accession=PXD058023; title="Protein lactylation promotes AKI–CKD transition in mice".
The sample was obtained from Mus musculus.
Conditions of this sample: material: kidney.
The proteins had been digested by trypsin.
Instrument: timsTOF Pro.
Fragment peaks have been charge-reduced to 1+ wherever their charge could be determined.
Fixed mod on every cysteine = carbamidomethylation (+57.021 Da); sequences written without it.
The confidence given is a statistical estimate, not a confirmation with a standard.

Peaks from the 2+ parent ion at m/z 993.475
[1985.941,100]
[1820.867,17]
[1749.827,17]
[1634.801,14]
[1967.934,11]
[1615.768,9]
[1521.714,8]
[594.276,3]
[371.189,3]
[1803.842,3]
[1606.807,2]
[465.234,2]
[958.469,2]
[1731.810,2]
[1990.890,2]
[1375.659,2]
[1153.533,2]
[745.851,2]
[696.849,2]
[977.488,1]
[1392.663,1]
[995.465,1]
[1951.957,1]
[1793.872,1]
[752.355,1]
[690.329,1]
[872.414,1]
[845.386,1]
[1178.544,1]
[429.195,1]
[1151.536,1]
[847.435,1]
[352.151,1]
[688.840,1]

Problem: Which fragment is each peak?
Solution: y3 352.151, b3 371.189, internal EIDA 429.195, y4 465.234, y5 594.276, b12(2+) 696.849, b13-H2O(2+) 752.355, y15(2+) 872.414, b9-H2O 958.469, b11 1178.544, b12-NH3 1375.659, b12 1392.663, b13 1521.714, a14 1606.807, y14 1615.768, b14 1634.801, b15-H2O 1731.810, b15 1749.827, b16-NH3 1803.842, b16 1820.867, precursor 1985.941

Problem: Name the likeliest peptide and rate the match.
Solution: ELQPGSHVQSDK[+86.0368]EIDAF, probability 90%

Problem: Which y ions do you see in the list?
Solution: y3, y4, y5, y14 and y15.

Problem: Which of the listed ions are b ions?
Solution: b3, b11, b12, b13, b14, b15 and b16.

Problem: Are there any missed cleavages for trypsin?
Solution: Missed cleavages: none.